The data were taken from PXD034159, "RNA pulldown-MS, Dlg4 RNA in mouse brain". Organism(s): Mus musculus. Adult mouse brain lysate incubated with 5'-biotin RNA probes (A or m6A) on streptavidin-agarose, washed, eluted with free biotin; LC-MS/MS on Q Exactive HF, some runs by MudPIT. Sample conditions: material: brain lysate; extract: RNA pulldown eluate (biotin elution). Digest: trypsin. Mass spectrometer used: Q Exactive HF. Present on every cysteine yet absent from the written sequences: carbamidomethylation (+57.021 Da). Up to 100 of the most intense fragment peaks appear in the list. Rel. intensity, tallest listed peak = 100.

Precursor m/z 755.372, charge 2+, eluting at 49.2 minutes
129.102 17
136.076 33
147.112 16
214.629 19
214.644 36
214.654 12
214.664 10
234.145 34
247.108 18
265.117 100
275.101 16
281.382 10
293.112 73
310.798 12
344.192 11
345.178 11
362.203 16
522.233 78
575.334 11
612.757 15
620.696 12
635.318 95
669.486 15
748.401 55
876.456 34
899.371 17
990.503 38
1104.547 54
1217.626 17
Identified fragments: 147.112 y1 +K, 234.145 y2 +S, 362.203 y3 +Q, 522.233 y4 +C, 635.318 y5 +L, 748.401 y6 +I, 876.456 y7 +Q, 990.503 y8 +N, 1104.547 y9 +N, 1217.626 y10 +L, 293.112 b2 +EY, 129.102 y1-H2O, 344.192 y3-H2O, 345.178 y3-NH3, 275.101 b2-H2O, 265.117 a2, 136.076 immonium Y
Likeliest peptide: EYLNNQILCQSK [99%]
Modified residues: only the fixed ones
Monoisotopic mass: 1508.7293 Da
Intensity explained: 79%
Backbone bonds with an ion: 10 of 11